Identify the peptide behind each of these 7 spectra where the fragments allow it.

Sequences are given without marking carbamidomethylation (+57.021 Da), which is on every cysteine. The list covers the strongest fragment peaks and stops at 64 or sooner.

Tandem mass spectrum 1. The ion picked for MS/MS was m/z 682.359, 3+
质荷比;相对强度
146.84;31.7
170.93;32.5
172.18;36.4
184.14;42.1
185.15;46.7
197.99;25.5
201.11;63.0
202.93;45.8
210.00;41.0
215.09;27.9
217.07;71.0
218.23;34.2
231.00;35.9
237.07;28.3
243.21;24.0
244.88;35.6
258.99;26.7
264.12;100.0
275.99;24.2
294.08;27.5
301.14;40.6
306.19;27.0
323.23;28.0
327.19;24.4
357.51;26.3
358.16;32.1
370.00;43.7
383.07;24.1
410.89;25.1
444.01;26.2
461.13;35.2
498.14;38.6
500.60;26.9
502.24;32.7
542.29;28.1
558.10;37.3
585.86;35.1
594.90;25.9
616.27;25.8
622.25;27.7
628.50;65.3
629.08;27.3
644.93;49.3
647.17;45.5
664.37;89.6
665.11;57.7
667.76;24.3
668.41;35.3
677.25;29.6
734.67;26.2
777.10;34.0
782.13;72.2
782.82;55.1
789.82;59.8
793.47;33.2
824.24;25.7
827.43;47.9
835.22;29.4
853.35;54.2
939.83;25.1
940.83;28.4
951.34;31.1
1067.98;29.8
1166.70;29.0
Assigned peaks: y6 558.10 | y5 461.13 | b2 170.93 | b9++ 542.29 | b10++ or a5 616.27 | b10+++ 410.89
Top candidate: VAMWRKVPDFLGSPGAEGK, probability 45%

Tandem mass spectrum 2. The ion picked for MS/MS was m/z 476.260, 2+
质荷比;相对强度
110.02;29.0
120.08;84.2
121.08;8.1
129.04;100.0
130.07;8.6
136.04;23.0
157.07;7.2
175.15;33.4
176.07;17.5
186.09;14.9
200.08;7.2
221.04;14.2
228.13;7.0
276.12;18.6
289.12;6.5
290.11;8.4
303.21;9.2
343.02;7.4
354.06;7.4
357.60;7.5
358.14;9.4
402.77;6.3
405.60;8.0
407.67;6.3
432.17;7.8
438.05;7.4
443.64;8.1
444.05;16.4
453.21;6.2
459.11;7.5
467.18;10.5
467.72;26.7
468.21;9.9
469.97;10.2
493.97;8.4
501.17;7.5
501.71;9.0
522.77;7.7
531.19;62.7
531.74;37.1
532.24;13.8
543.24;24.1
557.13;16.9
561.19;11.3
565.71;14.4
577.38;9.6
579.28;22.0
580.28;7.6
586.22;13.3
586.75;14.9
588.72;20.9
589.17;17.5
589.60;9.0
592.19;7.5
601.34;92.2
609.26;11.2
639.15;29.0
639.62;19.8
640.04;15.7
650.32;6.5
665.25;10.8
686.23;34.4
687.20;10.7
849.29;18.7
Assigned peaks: -
Top candidate: no reliable match

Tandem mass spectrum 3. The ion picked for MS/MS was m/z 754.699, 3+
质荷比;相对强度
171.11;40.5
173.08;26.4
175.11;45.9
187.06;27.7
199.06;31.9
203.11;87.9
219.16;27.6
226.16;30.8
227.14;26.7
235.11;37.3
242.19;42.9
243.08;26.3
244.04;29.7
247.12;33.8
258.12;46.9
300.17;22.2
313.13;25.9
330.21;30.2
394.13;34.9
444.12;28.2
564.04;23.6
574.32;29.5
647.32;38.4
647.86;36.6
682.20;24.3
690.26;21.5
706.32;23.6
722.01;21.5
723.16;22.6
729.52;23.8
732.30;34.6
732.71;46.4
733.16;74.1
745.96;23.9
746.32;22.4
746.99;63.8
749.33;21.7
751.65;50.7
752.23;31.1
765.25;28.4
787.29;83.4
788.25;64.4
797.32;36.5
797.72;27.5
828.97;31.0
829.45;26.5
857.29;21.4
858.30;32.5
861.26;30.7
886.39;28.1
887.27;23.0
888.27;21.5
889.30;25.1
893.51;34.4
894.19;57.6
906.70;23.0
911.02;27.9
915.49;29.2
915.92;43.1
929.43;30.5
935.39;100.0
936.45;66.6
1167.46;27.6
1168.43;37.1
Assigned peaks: y8 935.39 | b16++ 787.29 | y8 iso1 936.45 | b15++ 751.65 | y1 175.11 | y13++ 732.30 | b2-H2O 226.16 | b2 244.04 | b9 915.49 | b4 444.12 | b3++ 187.06 | y5 690.26
Top candidate: RSEAGSIVDKGQVSSAPEECR, probability 30%

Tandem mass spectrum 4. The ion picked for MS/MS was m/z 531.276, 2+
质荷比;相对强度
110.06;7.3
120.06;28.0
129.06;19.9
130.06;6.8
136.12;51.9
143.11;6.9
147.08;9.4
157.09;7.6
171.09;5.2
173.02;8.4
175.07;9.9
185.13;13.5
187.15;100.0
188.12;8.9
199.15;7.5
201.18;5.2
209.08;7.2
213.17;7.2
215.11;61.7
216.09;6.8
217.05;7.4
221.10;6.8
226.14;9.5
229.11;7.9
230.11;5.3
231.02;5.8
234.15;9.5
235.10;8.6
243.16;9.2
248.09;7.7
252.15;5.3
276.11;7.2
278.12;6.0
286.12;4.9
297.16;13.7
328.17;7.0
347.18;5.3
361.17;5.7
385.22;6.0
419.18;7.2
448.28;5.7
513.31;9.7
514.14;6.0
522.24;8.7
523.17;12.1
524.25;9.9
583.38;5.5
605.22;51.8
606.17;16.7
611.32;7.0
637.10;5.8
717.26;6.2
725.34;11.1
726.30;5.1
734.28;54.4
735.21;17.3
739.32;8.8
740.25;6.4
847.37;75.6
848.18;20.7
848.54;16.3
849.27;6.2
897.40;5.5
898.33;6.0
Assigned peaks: -
Top candidate: none found

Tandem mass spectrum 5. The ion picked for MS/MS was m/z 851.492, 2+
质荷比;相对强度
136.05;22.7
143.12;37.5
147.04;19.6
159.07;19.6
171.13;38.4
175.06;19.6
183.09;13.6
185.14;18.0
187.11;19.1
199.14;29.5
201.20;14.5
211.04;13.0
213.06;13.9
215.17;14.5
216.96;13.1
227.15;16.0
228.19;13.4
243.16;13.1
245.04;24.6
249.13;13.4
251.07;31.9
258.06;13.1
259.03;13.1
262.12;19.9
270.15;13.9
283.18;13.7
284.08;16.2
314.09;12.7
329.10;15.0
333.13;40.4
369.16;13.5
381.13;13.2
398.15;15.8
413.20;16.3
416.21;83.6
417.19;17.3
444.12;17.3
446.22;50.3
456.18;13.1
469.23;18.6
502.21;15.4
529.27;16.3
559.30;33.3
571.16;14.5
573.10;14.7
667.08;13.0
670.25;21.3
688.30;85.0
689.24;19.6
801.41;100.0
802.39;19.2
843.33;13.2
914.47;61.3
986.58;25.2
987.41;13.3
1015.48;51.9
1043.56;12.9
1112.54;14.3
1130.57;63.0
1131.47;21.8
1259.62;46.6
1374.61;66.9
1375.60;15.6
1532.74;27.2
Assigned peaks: y16++ 801.41 | a7 688.30 | y4 416.21 | a2 171.13 | b2 199.14 | y10 986.58 | y1 147.04 | y4 iso1 417.19 | y5 529.27 | a3 284.08 | y4-H2O 398.15 | b4 369.16 | y10 iso1 987.41 | b5 456.18
Top candidate: TPIGSFLGSLSLLPATK, probability 70%

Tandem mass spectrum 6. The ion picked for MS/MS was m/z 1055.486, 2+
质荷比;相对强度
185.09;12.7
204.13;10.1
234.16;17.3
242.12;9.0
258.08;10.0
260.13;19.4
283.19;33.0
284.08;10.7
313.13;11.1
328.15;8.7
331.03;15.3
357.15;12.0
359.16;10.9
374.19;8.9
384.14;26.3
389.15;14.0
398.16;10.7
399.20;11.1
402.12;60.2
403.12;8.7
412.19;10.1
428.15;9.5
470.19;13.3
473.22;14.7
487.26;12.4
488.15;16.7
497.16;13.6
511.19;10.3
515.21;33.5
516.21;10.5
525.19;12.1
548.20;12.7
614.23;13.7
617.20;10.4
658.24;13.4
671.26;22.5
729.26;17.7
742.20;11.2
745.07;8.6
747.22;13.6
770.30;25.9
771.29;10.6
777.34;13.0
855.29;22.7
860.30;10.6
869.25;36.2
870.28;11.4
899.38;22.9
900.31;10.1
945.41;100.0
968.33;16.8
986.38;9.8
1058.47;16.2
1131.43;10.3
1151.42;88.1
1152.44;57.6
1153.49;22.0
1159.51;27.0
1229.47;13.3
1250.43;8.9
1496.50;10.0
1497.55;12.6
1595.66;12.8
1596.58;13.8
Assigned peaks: -
Top candidate: no confident match

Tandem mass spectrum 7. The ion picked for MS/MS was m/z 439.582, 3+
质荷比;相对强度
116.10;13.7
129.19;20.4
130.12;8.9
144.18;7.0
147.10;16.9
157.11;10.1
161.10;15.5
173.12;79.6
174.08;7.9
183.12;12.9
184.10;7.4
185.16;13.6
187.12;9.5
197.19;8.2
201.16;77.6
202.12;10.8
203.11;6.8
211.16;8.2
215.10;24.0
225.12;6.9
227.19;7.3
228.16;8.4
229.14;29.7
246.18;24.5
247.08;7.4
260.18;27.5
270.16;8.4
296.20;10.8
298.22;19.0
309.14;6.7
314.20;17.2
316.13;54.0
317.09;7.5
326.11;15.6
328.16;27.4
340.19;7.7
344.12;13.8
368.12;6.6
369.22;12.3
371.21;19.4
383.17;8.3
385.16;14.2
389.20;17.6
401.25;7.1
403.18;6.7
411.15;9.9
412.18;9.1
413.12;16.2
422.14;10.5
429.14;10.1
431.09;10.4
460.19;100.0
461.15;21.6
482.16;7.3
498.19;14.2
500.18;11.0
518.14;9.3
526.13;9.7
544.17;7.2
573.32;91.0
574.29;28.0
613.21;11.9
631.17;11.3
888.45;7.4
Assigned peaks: y4 460.19 | y5 573.32 | b2 173.12 | b6++ 316.13 | y5 iso1 574.29 | y2 260.18 | a3 246.18 | y4 iso1 461.15 | y1 147.10 | b5-H2O 498.19 | y6++ 344.12 | b4-H2O 369.22 | b6 631.17 | b8++ 429.14 | y7++ 401.25
Top candidate: DGTIEDIITVLK, probability 90%
Modifications: none; Chemical formula: C58H101N13O21; Organism: Homo sapiens; Order taken from the database: D1-G2, T3-E5, T9-V10

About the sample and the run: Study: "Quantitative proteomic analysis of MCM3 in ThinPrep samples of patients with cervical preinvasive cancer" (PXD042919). The sample was obtained from Homo sapiens. The digest was prepared with trypsin. Fragment tolerance: 0.5 m/z.